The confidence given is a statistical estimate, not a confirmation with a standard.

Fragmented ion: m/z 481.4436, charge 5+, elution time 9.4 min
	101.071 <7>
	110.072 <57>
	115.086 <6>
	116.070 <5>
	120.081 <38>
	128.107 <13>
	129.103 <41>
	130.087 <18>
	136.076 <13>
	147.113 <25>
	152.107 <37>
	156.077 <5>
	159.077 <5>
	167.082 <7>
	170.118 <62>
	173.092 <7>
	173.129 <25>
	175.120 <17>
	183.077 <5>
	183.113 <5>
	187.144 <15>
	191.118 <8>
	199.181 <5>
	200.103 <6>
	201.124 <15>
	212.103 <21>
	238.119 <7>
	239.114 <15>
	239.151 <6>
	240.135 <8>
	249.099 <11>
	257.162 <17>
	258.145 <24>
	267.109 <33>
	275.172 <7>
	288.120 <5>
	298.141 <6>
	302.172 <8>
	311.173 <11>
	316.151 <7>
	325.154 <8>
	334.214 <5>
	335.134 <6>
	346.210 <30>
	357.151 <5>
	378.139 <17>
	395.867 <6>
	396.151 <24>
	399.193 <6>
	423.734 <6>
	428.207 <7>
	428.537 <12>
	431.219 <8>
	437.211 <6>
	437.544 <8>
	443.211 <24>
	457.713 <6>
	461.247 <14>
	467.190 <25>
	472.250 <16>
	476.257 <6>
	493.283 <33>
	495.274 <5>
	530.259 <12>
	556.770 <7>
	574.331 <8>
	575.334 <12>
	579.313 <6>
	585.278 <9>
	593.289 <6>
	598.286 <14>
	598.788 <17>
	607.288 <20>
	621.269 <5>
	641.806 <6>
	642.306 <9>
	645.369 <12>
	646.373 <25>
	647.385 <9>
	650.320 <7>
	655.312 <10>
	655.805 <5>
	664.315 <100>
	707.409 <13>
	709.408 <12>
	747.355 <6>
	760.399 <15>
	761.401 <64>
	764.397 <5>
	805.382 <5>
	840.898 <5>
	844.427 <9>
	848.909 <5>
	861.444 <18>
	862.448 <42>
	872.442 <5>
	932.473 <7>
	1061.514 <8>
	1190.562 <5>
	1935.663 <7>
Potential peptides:
* HEEAPGHRPTTNPNASK(+86.04)FAQK, 0.90
Formula: C103H159N33O34 | Matched intensity: 49% | Bonds covered: 14 of 20 | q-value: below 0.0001 | Taxon: Mus musculus | Order taken from the database: H1-E2, P5-G6, H7-R8, P9-T10, P13-A15
Fragment ions: 101.071 imm Q | 110.072 imm H | 120.081 imm F | 129.103 y1-H2O | 130.087 y1-NH3 | 147.113 y1 | 159.077 internal-AS | 200.103 internal-AQ | 212.103 internal-NP | 239.114 a2 | 249.099 b2-H2O | 257.162 y2-H2O | 258.145 y2-NH3 | 267.109 b2 | 275.172 y2 | 298.141 internal-EAP | 302.172 internal-SK(+86.04) | 346.210 y3 | 378.139 b3-H2O | 396.151 b3 | 431.219 y11+++ | 443.211 b12+++ | 457.713 b8++ | 467.190 b4 | 476.257 y4-NH3 | 493.283 y4 | 556.770 b10++ | 598.286 b11-H2O++ | 598.788 b11-H2O++ isotope | 607.288 b11++ | 621.269 b6 | 655.312 b12-H2O++ | 655.805 b12-NH3++ | 664.315 b12++ | 707.409 y5 | 805.382 b15++ | 848.909 b16++

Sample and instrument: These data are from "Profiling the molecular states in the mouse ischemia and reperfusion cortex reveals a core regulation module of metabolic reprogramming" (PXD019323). Taxonomy: Mus musculus. Enzyme: trypsin. Precursors were fragmented using HCD; instrument: Q Exactive Plus.